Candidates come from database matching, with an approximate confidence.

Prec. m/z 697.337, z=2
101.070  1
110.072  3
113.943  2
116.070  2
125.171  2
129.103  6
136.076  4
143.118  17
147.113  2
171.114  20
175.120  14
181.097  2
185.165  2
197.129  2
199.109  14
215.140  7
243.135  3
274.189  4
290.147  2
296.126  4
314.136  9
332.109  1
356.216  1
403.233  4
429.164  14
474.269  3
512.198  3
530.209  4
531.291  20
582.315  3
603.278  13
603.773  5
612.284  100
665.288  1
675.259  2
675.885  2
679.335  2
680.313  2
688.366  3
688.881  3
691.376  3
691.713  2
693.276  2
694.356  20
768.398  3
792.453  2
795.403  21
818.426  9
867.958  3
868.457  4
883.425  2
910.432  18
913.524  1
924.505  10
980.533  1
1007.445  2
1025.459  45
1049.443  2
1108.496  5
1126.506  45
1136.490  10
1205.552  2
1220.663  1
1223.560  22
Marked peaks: y1+ +R at 175.120; y2+ +D at 290.147; y3+ +L at 403.233; y4+ +A at 474.269; y5+ +G at 531.291; y6+ +Y at 694.356; y7+ +T at 795.403; y8+ +D at 910.432; y9+ +D at 1025.459; y10+ +T at 1126.506; y11+ +P at 1223.560; y11++ at 612.284; b2+ +GL at 171.114; y9-H2O+ at 1007.445; y10-H2O+ at 1108.496; y11-H2O+ at 1205.552; y11-H2O++ at 603.278; y11-NH3++ at 603.773; a2+ at 143.118; internal-PT-H2O at 181.097; internal-PT at 199.109; internal-PTD-H2O at 296.126; internal-PTD at 314.136; internal-TDD at 332.109; internal-PTDD at 429.164; internal-PTDDT at 530.209; internal-PTDDTY at 693.276; immonium Y at 136.076
Top candidate: GLPTDDTYGALDR, very strong, 99%
Modifications: none | Elemental formula: C59H92N16O23 | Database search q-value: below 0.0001 | Source protein: Metallo-beta-lactamase family protein (DVU_2014, Q72AI0) | Position in protein: 363-375 | Neutral mass: 1392.659 Da

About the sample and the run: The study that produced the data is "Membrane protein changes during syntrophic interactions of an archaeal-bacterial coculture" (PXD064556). The study's record names Nitratidesulfovibrio vulgaris str. Hildenborough and Methanococcus maripaludis S2. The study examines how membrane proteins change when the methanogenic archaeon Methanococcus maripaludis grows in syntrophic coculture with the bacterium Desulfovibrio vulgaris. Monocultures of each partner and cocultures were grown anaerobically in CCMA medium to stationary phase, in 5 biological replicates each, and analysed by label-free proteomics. Conditions of this sample: material: whole cells; medium: CCMA medium, anaerobic, 37 °C; time: stationary phase. Enzyme used for proteolysis: trypsin. Precursors were fragmented using HCD; instrument: Orbitrap Exploris 480.